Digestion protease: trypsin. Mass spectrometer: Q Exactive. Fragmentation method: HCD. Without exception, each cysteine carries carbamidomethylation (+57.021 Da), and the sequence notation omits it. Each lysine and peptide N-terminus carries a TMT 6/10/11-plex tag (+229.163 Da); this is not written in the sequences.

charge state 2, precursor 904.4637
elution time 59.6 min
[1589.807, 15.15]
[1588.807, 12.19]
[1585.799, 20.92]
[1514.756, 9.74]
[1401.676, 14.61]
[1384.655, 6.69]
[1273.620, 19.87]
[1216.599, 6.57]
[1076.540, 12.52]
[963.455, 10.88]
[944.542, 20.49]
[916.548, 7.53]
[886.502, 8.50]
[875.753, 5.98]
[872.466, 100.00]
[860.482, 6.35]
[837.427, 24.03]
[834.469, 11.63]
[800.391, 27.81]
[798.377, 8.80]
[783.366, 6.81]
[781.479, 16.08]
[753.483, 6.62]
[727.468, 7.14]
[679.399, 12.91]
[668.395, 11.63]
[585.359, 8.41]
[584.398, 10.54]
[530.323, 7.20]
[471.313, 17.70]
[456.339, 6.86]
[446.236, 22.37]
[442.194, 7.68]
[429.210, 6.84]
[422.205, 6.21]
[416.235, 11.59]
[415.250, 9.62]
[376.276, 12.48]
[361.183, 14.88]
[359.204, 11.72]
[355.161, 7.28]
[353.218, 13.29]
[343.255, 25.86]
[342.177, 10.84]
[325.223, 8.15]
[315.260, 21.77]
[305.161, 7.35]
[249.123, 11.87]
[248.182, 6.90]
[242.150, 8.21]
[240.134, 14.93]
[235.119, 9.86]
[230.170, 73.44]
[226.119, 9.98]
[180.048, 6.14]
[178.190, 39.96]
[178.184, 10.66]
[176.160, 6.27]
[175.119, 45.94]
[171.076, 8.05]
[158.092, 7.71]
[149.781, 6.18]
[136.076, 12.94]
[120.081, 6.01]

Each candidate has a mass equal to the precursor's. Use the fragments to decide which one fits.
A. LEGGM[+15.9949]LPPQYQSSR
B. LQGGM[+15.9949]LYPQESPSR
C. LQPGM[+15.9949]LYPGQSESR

B - LQGGM[+15.9949]LYPQESPSR.

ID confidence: 0.99
Peak identities: precursor-CH4SO++ (872.47), whole tag (230.17), y1 (175.12), y7 (800.39), b1 (343.26), y4 (446.24), a1 (315.26), b7-CH4SO (944.54), y12-CH4SO (1273.62), b2 (471.31), b6-CH4SO (781.48), y13-CH4SO (1401.68), Y immonium (136.08), y9 (1076.54), y3 (359.20), b5-CH4SO (668.40), y8 (963.46), y3-NH3 (342.18), b4 (585.36), y1-NH3 (158.09), int PQES (442.19), int PQE (355.16), y4-NH3 (429.21), y7-NH3 (783.37), y11-CH4SO (1216.60)